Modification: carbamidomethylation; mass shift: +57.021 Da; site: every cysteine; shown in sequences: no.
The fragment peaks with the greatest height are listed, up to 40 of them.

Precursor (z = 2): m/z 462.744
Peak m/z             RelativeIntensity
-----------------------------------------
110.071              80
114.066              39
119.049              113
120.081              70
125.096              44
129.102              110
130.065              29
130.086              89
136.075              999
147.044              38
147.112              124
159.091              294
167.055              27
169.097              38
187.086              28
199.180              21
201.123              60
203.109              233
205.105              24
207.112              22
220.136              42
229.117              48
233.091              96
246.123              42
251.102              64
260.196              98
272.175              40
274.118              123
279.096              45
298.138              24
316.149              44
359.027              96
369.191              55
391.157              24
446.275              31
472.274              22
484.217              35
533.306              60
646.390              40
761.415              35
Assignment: YDISWIK
Estimated confidence: 0.99
Runners-up: none close
Modified residues: none; Formula: C45H65N9O12; Monoisotopic mass: 923.4753 Da; Matched intensity: 66%; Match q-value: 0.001; Termini: one end was not made by the enzyme; Residues whose order the peaks leave open: none
Fragment matches: [(129.102, "y_1-H2O"), (130.086, "y_1-NH3"), (136.075, "Imm-Y"), (147.112, "y_1"), (159.091, "Imm-W"), (201.123, "IS internal"), (229.117, "DI internal"), (246.123, "SW-CO internal"), (251.102, "a_2"), (260.196, "y_2"), (274.118, "SW internal"), (279.096, "b_2"), (298.138, "DIS-H2O internal"), (316.149, "DIS internal"), (446.275, "y_3"), (533.306, "y_4"), (646.390, "y_5"), (761.415, "y_6")]

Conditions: Sampled organism(s): Rattus norvegicus. Scent marks, urine or clitoral gland extracts diluted in 25 mM ammonium bicarbonate, in-solution trypsin digestion; nanoLC C18 (50 cm) 3-40% acetonitrile gradient, Q Exactive or Q Exactive HF, DDA top-10 HCD, label-free quantification. Conditions of this sample: method: nanoLC-MS/MS, data-dependent acquisition, label-free. Peptides were produced with trypsin as the protease.